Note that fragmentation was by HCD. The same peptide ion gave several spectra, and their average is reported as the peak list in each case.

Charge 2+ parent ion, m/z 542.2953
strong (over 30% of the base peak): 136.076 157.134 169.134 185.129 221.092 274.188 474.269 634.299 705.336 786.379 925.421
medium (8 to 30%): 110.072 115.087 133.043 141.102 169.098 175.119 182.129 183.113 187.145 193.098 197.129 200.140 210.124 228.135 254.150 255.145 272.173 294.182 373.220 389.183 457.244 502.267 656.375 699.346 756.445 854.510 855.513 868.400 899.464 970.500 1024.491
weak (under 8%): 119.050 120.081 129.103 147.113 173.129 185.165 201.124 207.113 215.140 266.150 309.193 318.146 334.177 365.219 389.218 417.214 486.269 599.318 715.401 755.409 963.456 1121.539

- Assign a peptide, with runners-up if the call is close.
  1. LALSGANYFK (99%)

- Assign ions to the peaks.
  * 136.076 = imm. Y
* 157.134 = a2
* 185.129 = b2
* 786.379 = y7
* 899.464 = y8
* 699.346 = y6
* 970.500 = y9
* 294.182 = y2
* 457.244 = y3
* 129.103 = y1-H2O
* 120.081 = imm. F
* 147.113 = y1

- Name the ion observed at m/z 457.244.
  The identity of the m/z 457.244 peak is y3: the last 3 residues (YFK), charge 1+.

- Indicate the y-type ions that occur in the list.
  y1, y2, y3, y6, y7, y8 and y9.

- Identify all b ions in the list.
  b2.